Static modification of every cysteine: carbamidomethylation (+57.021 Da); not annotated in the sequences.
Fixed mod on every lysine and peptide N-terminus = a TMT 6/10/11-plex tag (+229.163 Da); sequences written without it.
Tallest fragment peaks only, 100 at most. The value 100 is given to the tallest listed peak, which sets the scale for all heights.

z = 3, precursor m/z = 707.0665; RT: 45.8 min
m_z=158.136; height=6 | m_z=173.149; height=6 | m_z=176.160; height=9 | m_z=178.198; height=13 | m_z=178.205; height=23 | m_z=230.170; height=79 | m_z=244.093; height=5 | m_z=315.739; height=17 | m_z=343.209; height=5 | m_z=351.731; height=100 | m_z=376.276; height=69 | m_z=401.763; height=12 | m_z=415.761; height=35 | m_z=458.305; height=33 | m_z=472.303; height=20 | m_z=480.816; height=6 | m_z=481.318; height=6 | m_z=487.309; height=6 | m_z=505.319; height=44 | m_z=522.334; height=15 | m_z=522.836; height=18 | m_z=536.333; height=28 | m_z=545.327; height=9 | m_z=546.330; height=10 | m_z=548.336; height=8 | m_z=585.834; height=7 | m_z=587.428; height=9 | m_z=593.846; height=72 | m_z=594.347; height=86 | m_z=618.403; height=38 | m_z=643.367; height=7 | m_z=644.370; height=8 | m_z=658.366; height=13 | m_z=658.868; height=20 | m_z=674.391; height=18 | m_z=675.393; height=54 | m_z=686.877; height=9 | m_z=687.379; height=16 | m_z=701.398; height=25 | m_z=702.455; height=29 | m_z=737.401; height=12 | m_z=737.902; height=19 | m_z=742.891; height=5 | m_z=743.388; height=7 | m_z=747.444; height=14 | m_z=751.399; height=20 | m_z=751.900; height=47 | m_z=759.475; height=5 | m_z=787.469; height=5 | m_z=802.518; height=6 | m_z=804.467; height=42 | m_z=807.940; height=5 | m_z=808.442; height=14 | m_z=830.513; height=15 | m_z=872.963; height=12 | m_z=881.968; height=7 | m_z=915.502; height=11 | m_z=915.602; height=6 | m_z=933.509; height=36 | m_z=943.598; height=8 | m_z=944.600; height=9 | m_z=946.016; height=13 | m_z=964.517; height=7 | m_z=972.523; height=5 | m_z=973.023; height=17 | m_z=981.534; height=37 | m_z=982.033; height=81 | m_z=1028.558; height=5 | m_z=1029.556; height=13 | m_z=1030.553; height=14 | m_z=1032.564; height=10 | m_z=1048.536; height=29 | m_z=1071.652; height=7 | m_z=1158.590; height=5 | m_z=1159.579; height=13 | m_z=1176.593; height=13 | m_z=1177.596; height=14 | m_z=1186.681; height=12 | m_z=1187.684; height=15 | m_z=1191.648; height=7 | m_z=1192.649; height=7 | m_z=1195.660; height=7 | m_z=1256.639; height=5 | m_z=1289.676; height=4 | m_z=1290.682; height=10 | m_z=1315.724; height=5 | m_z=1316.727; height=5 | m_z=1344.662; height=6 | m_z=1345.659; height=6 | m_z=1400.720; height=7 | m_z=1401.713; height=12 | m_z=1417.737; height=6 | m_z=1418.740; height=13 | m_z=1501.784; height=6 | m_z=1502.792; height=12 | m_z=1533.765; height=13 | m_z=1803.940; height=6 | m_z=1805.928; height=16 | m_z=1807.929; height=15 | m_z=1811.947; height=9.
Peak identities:
mz,ion
351.731,b2^2
594.347,b6^2 13C
230.170,whole tag
593.846,b6^2
376.276,y1
505.319,y2
804.467,y5
618.403,y3
933.509,y6
415.761,b3^2
1048.536,y7
702.455,b2
536.333,b5^2
701.398,parent-17^3
658.868,b7^2 13C
751.399,b9^2
472.303,b4^2
830.513,b3
1187.684,b6 13C
747.444,y4
1177.596,y8 13C
1176.593,y8
658.366,b7^2
1401.713,y10-17 13C
1186.681,b6
915.502,y6-18
944.600,b4 13C
587.428,b1
686.877,b8^2
943.598,b4
743.388,b9-17^2 13C
1400.720,y10-17
1071.652,b5
1501.784,b9
915.602,a4
487.309,y2-18
1417.737,y10
802.518,a3
742.891,b9-17^2
1316.727,b7 13C
807.940,b10^2
1158.590,y8-18
244.093,internal DQ
1315.724,b7
1289.676,y9
Top candidate: KDQLQDEGELEK (99%)
Modifications: only the fixed ones; Monoisotopic mass: 2118.1777 Da; Share of listed intensity explained: 57%; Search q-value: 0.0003; Protein: Cytochrome P450 4A10 (Cyp4a10, O88833); Location: 270-281; Measured neutral mass: 2118.178 Da; Order taken from the database: none

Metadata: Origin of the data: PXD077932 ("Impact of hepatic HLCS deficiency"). The sample was sourced from Mus musculus. The sample: run type: fraction series; material: liver; genotype: Hlcs floxed; time: 24 h fasted; tmt mix: eGFP-injected control and iCre-injected Hlcs liver knockout; fraction: 14. Cleaved with trypsin. Acquisition: HCD on Orbitrap Fusion Lumos.